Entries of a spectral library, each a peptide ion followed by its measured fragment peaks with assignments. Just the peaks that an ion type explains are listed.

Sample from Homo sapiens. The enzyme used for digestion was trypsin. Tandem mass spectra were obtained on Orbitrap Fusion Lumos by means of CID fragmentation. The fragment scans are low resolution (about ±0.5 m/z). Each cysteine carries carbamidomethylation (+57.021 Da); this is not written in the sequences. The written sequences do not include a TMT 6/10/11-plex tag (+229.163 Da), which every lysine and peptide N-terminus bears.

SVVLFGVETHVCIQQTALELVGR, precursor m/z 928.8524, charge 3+
(1487.7,32) y13 13C
(1486.6,45) y13
(1388.5,74) y12 13C
(1387.6,100) y12
(1277.2,23) b21^2+
(1227.7,59) b20^2+ or y11
(1171.2,44) b19^2+
(1162.5,38) b9 13C
(1161.5,48) b9
(1115.5,25) y10 13C
(1114.5,60) y10
(1106.6,25) b18^2+
(1061.4,27) b8 13C
(1060.5,58) b8
(1041.1,19) b17-H2O^2+
(1005.6,22) y18^2+ or b16-H2O^2+
(986.4,27) y9
(964.0,18) b15^2+
(900.0,47) b14^2+
(863.0,46) y15^2+
(858.4,29) y8
(836.1,37) b13^2+
(832.4,39) b6
(812.6,33) y14^2+
(790.5,19) y21^3+
(779.4,61) b12^2+
(775.4,25) b5
(757.3,23) y7
(699.5,75) b11^2+
(649.9,84) b10^2+
(628.3,35) b4
Estimated probability: 0.99

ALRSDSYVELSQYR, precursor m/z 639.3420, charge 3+
(1145.3,19) y9 13C
(1144.4,30) y9
(895.4,5) y7 13C
(894.3,9) y7
(871.5,9) b13^2+
(842.3,5) b6-NH3
(796.2,7) y6 13C
(795.2,17) y6
(789.9,19) b12^2+
(781.0,13) b12-H2O^2+
(725.8,8) b11^2+
(716.8,7) b11-H2O^2+
(682.4,15) b10^2+
(667.2,7) y5 13C
(666.2,20) y5
(633.3,21) parent-H2O^3+
(625.8,40) b9^2+
(561.3,15) b8^2+
(553.2,13) y4
(511.6,6) b7^2+
(430.2,7) b6^2+
(386.8,100) b5^2+
(338.0,11) y2
(285.7,7) b3^2+
Estimated probability: 0.99

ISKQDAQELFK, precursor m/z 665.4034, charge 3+
(965.4,13) y6 13C
(964.4,51) y6
(826.5,21) y10^2+
(809.8,11) b10^2+
(765.4,10) y4
(736.4,21) b9^2+
(679.9,21) b8^2+
(659.5,25) parent-H2O^3+
(637.3,6) y3 13C
(636.3,18) y3
(615.3,26) b7^2+
(551.3,15) b6^2+ or y10^3+
(523.2,20) y2
(515.6,100) b5^2+
(376.2,9) y1
Estimated probability: 0.99

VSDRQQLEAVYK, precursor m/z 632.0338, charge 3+
(838.3,17) y5
(783.5,43) y11^2+
(710.2,25) y4 13C
(709.3,42) y4
(682.4,80) y9^2+
(678.4,45) b10^2+
(638.2,15) y3
(626.2,55) parent-H2O^3+
(593.4,100) b8^2+
(539.2,62) y2
(532.2,12) b3 13C
(531.2,49) b3
(528.9,15) b7^2+
(472.3,16) b6^2+
(376.2,24) y1
Estimated probability: 0.99

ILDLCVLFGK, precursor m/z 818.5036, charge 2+
(1293.5,38) y9
(1203.5,18) b8
(1180.5,30) y8
(1066.4,24) y7 13C
(1065.5,92) y7
(1056.4,36) b7
(952.4,26) y6
(943.4,28) b6
(844.4,24) b5
(809.2,26) parent-H2O^2+
(792.2,27) y5
(693.4,41) y4
(684.3,21) b4
(580.3,42) y3
(571.3,100) b3
(433.2,28) y2
(376.2,20) y1
(343.2,21) b1
Estimated probability: 0.99